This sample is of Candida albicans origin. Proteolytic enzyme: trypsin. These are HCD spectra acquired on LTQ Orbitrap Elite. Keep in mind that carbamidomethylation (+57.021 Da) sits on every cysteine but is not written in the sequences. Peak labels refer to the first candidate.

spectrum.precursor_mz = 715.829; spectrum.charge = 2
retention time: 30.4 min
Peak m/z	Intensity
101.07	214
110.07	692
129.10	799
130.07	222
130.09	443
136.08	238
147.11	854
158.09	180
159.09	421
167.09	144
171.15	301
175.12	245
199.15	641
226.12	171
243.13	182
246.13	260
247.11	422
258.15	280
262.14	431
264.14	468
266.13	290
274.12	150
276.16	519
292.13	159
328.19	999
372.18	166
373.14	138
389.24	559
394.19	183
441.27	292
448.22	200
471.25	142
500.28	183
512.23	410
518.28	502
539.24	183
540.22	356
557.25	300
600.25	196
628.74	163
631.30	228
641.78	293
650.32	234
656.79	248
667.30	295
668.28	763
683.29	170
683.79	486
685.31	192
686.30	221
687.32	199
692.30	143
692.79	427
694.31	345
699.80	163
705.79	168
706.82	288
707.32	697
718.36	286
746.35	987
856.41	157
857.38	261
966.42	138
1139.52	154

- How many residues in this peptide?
  12 residues in total.

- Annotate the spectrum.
  101.07 a(1)
110.07 imm. H
129.10 y(1)-18
130.09 y(1)-17
136.08 imm. Y
147.11 y(1)
159.09 imm. W
226.12 int(QP)
262.14 y(2)
264.14 a(2)
266.13 int(HQ)
274.12 b(2)-18
292.13 b(2)
394.19 int(AGHQ)
448.22 y(3)
539.24 b(5)-18
540.22 b(5)-17
557.25 b(5)
600.25 int(PSNWD)
667.30 b(6)-18
668.28 b(6)-17
685.31 b(6)
706.82 prec-18^2
707.32 prec-17^2
746.35 y(6)
856.41 y(7)-18
857.38 y(7)-17
966.42 b(9)-17
1139.52 y(10)

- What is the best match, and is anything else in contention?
  QYAGHQPSNWDK
Probability: 0.99

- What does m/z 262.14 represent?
  Ion y(2) is the peak at m/z 262.14: the last 2 residues (DK), charge 1+.